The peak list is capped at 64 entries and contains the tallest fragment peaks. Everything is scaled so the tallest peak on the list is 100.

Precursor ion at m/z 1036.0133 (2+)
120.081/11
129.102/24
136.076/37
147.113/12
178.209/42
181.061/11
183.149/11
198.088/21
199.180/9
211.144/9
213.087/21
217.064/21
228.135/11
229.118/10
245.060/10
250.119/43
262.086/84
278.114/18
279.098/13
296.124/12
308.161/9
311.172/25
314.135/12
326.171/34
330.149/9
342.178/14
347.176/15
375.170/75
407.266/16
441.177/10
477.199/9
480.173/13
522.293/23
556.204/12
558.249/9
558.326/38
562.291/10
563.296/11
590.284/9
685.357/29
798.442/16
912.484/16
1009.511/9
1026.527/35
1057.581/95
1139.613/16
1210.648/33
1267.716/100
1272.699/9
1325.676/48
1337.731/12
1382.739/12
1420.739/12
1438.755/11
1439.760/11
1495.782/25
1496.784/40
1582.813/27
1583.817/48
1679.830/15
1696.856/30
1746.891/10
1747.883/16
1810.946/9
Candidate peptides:
* M[Oxidation]NINSGIDALNNLYDFLK (99%)
Molecular formula: C91H143N23O30S
Monoisotopic mass: 2070.0092 Da
Mass error: +1.4 ppm
Share of listed intensity explained: 55%
Backbone bonds with an ion: 15 of 17
Observed mass: 2070.012 Da
Order taken from the database: M1-N2, F16-L17
Peak labels: 262.086 = b2 | 375.170 = b3 | 1325.676 = y11 | 1583.817 = y14 isotope | 1496.784 = y13 isotope | 136.076 = imm Y | 1026.527 = y8 | 1210.648 = y10 | 1696.856 = y15 | 685.357 = y5 | 1582.813 = y14 | 1495.782 = y13 | 311.172 = b3-CH4SO | 129.102 = y1-H2O | 522.293 = y4 | 198.088 = b2-CH4SO | 912.484 = y7 | 798.442 = y6 | 1139.613 = y9 | 407.266 = y3 | 1679.830 = y15-NH3 | 347.176 = a3 | 342.178 = internal-NIN | 279.098 = internal-YD | 147.113 = y1 | 1420.739 = y12-H2O | 120.081 = imm F | 1439.760 = y12 isotope | 1438.755 = y12 | 228.135 = internal-NI | 229.118 = internal-ID | 245.060 = b2-NH3

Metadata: The biological material was derived from Borreliella burgdorferi. The sample: run type: fraction series; strain: B31-5A4; extract: total proteome, high pH reversed-phase fractionation; fraction: fraction 10.